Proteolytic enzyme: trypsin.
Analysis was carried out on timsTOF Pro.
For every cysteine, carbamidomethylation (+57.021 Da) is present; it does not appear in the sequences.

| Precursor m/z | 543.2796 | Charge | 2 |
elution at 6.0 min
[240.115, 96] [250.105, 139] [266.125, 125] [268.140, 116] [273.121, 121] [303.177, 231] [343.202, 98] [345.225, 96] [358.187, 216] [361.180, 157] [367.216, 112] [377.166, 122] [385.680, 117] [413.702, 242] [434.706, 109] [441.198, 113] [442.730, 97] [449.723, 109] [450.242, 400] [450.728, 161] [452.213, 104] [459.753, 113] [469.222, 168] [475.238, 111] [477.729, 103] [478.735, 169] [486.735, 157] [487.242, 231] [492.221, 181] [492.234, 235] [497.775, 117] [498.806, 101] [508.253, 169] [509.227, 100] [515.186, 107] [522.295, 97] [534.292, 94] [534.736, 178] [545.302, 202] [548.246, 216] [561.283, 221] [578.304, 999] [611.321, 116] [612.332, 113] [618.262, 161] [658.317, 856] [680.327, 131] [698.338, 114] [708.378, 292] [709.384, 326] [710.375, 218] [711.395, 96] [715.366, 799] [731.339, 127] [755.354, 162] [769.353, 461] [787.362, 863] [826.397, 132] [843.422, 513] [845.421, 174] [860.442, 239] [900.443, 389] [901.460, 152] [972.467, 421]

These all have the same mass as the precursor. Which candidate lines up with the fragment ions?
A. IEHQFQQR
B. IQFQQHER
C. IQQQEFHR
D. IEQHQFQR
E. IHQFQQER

D, IEQHQFQR.

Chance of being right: 0.99
Assignments:
303.177 → y2
450.242 → y3
578.304 → y4
715.366 → y5
358.187 → y5++
843.422 → y6
972.467 → y7
486.735 → y7++
508.253 → b4
561.283 → y4-NH3
698.338 → y5-NH3
826.397 → y6-NH3
413.702 → y6-NH3++
477.729 → y7-H2O++
343.202 → a3